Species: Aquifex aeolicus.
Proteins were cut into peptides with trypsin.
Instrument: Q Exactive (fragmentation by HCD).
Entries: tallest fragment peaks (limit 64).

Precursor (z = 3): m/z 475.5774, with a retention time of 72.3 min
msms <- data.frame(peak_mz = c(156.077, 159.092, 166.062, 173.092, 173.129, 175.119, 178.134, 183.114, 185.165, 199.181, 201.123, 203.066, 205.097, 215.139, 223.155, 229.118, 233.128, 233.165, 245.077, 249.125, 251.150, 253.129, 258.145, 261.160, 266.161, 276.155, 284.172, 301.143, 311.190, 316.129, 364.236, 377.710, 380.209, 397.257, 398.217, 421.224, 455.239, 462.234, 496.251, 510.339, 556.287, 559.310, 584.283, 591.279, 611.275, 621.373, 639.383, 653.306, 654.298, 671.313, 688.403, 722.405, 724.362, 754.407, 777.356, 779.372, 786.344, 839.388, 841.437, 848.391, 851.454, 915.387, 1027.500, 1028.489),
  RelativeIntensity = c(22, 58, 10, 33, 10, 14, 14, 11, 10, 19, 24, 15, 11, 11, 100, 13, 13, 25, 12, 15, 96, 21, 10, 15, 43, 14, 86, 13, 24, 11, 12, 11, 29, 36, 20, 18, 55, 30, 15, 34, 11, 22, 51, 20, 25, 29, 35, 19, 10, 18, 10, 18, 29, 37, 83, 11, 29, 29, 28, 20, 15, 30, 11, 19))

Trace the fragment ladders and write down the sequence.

The precursor sits at m/z 475.5774 with charge 3+, so the neutral mass is 1423.710 Da.

y series, C-terminal residue first, counted from water plus a proton (19.018):
y2 284.172: +265.154 = a gap, perhaps H + K
y3 397.257: +113.085 = L/I
y4 510.339: +113.082 = L/I
y5 639.383: +129.044 = E
y6 754.407: +115.024 = D
y7 841.437: +87.030 = S
y(n) 1027.500: +186.063 = a gap, perhaps W, or A + D, or E + G
From the last y ion to the whole peptide (MH+): 397.22 = an unresolved gap

In the b series, reading runs from the N-terminus and begins at a proton (1.007):
b2 251.150: +250.143 = a gap, perhaps H + L/I
b3 398.217: +147.067 = F
b4 455.239: +57.022 = G
b5 584.283: +129.044 = E
b6 671.313: +87.030 = S
b7 786.344: +115.031 = D
b8 915.387: +129.043 = E

These singly charged ions give only part of the sequence: <250.143>FGESDELL<265.154>. Any L could be I.

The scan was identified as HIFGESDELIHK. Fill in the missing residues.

Gap 250.143 -> HI (250.143)
Gap 265.154 -> HK (265.154)
Total: 1423.710 Da calculated, 1423.710 Da from the precursor.

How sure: firm
Identified fragments: int. SD = 203.066; int. FG = 205.097; a2 = 223.155; int. IF-28 = 233.165; int. DE = 245.077; b2 = 251.150; int. IF = 261.160; y2-18 = 266.161; y2 = 284.172; y5-18^2+ = 311.190; int. LIH = 364.236; y6^2+ = 377.710; b3-18 = 380.209; y3 = 397.257; b3 = 398.217; y7^2+ = 421.224; b4 = 455.239; y4 = 510.339; a5 = 556.287; b5 = 584.283; y5-18 = 621.373; y5 = 639.383; b6-18 = 653.306; b6 = 671.313; y6 = 754.407; b7 = 786.344; y7 = 841.437; b8 = 915.387; y9 = 1027.500